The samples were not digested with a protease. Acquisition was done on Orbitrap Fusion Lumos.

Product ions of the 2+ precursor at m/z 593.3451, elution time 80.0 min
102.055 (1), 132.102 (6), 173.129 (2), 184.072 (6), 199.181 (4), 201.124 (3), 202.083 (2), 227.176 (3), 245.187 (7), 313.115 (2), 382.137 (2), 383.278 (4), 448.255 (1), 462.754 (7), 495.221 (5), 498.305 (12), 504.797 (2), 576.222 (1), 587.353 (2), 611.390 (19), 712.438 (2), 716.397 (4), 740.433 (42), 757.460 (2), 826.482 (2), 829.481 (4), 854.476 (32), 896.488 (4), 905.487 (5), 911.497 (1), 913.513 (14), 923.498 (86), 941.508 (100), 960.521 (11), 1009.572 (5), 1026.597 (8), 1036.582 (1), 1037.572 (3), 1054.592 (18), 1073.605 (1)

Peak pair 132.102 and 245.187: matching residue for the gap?
Delta = 113.085; match: leucine or isoleucine (L/I) (residue mass 113.084).

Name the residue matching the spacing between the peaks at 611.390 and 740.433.
Difference 129.043, in line with glutamate (E) (residue mass 129.043).

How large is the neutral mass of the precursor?
Multiplying (m/z − 1.00728) by 2 gives a neutral mass of 1184.676 Da.

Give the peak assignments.
imm. E: 102.055
y1: 132.102
internal SL-CO: 173.129
internal NS-H2O: 184.072
internal SL: 201.124
internal NS: 202.083
y2-H2O: 227.176
y2: 245.187
b3: 383.278
b4: 498.305
b5: 611.390
a6: 712.438
b6: 740.433
a7: 826.482
b7: 854.476
a8: 913.513
b8-H2O: 923.498
b8: 941.508
a9: 1026.597
b9-H2O: 1036.582
b9-NH3: 1037.572
b9: 1054.592

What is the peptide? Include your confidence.
RLLDLENSLL (confidence 99%)

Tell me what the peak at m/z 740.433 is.
The peak at m/z 740.433 is b6: the first 6 residues (RLLDLE), charge 1+.

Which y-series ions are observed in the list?
y1 and y2.